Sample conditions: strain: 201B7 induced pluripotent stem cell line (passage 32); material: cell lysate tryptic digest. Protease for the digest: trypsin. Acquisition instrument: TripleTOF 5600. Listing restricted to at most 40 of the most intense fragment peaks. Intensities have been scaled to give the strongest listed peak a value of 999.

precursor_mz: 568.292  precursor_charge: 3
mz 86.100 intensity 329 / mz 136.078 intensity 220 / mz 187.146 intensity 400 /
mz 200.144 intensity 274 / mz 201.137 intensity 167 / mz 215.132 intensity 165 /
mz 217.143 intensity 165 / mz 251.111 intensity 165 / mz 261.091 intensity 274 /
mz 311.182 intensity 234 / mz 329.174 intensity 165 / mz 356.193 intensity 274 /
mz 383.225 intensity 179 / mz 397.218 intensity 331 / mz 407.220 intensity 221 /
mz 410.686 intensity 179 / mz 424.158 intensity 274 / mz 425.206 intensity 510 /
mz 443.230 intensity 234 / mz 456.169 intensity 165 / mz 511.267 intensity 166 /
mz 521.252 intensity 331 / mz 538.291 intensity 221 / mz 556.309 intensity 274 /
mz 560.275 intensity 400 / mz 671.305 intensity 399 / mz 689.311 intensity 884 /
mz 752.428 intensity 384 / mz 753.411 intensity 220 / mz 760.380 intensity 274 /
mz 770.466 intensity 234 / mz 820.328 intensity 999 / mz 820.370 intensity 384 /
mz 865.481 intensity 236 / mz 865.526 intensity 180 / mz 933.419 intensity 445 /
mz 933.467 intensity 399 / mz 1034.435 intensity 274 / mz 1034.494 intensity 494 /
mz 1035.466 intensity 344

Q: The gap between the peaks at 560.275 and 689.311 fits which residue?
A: The gap comes to 129.036. The residue that fits is glutamate (E), residue mass 129.043.

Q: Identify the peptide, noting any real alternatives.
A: NLQSLITLMEYYSK 0.99

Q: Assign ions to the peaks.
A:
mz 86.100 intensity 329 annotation immonium L/I / mz 136.078 intensity 220 annotation immonium Y / mz 187.146 intensity 400 annotation ? /
mz 200.144 intensity 274 annotation a_2 / mz 201.137 intensity 167 annotation ? / mz 215.132 intensity 165 annotation ? /
mz 217.143 intensity 165 annotation ? / mz 251.111 intensity 165 annotation ? / mz 261.091 intensity 274 annotation ? /
mz 311.182 intensity 234 annotation ? / mz 329.174 intensity 165 annotation ? / mz 356.193 intensity 274 annotation b_3 /
mz 383.225 intensity 179 annotation ? / mz 397.218 intensity 331 annotation y_3 / mz 407.220 intensity 221 annotation ? /
mz 410.686 intensity 179 annotation y_6²⁺ / mz 424.158 intensity 274 annotation int. MEY / mz 425.206 intensity 510 annotation ? /
mz 443.230 intensity 234 annotation b_4 / mz 456.169 intensity 165 annotation ? / mz 511.267 intensity 166 annotation ? /
mz 521.252 intensity 331 annotation ? / mz 538.291 intensity 221 annotation b_5-H2O / mz 556.309 intensity 274 annotation b_5 /
mz 560.275 intensity 400 annotation y_4 / mz 671.305 intensity 399 annotation y_5-H2O / mz 689.311 intensity 884 annotation y_5 /
mz 752.428 intensity 384 annotation b_7-H2O / mz 753.411 intensity 220 annotation b_7-NH3 / mz 760.380 intensity 274 annotation ? /
mz 770.466 intensity 234 annotation ? / mz 820.328 intensity 999 annotation ? / mz 820.370 intensity 384 annotation y_6 /
mz 865.481 intensity 236 annotation ? / mz 865.526 intensity 180 annotation b_8-H2O / mz 933.419 intensity 445 annotation ? /
mz 933.467 intensity 399 annotation ? / mz 1034.435 intensity 274 annotation ? / mz 1034.494 intensity 494 annotation y_8 /
mz 1035.466 intensity 344 annotation ?

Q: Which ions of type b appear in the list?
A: b3, b4 and b5.

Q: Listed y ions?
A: y3, y4, y5, y6 and y8.

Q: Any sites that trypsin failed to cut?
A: None.

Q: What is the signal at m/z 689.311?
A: The ion at m/z 689.311 is y_5, corresponding to the last 5 residues (EYYSK), charge 1+.